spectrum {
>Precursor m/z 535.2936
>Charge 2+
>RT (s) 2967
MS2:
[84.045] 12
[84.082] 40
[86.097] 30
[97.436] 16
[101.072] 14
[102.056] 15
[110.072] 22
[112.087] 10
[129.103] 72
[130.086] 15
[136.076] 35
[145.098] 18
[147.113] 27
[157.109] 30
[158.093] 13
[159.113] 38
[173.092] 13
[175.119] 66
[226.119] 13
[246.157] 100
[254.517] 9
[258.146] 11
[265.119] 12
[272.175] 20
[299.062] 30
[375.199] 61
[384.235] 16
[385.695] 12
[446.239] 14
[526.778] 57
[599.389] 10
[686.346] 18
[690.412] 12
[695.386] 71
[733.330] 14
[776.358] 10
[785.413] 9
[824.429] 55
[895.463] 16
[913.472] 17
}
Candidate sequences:
1. RQVPVDEAR | 0.99
PTMs: none
Calculated monoisotopic mass: 1068.5676 Da
Explained intensity: 54%
From protein: Ras-related protein Ral-B (Ralb, Q9JIW9)
Location: 136-144
Order not shown by the fragments: P4-D6
Assignments: y1 = 175.119, y2 = 246.157, y3 = 375.199, y6 = 686.346, y7 = 785.413, y8 = 913.472, b3 = 384.235, b6 = 695.386, b7 = 824.429, b8 = 895.463, y1-H2O = 157.109, y1-NH3 = 158.093, precursor-NH3++ = 526.778, immonium E-H2O = 84.045, immonium Q = 101.072, immonium E = 102.056, immonium R-NH3 = 112.087

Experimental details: The biological material was derived from Mus musculus. The enzyme used for digestion was trypsin. Run on Q Exactive Plus, fragmented with HCD.